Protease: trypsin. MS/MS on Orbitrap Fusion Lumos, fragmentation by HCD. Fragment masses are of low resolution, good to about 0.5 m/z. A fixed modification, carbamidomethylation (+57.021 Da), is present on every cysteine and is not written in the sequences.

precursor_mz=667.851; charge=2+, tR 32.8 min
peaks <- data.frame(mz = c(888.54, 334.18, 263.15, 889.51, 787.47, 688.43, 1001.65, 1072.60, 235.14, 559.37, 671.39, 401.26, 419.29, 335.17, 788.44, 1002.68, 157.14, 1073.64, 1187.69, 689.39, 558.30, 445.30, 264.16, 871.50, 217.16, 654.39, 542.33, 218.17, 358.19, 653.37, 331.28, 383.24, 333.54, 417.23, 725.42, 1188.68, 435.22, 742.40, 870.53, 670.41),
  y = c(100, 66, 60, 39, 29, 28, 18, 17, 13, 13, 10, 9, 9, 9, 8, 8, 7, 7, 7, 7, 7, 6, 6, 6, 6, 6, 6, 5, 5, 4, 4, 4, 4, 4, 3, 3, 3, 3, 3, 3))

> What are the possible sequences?
FDAITVENNIAK
How sure: 0.99

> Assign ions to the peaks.
218.17 is y(2)+ +AK, 331.28 is y(3)+ +I, 445.30 is y(4)+ +N, 559.37 is y(5)+ +N, 688.43 is y(6)+ +E, 787.47 is y(7)+ +V, 888.54 is y(8)+ +T, 1001.65 is y(9)+ +I, 1072.60 is y(10)+ +A, 1187.69 is y(11)+ +D, 263.15 is b(2)+ +FD, 334.18 is b(3)+ +A, 542.33 is y(5)-NH3+, 670.41 is y(6)-H2O+, 671.39 is y(6)-NH3+, 870.53 is y(8)-H2O+, 871.50 is y(8)-NH3+, 235.14 is a(2)+, 419.29 is a(4)+, 689.39 is y(6)+ iso1, 788.44 is y(7)+ iso1, 889.51 is y(8)+ iso1, 1002.68 is y(9)+ iso1, 1073.64 is y(10)+ iso1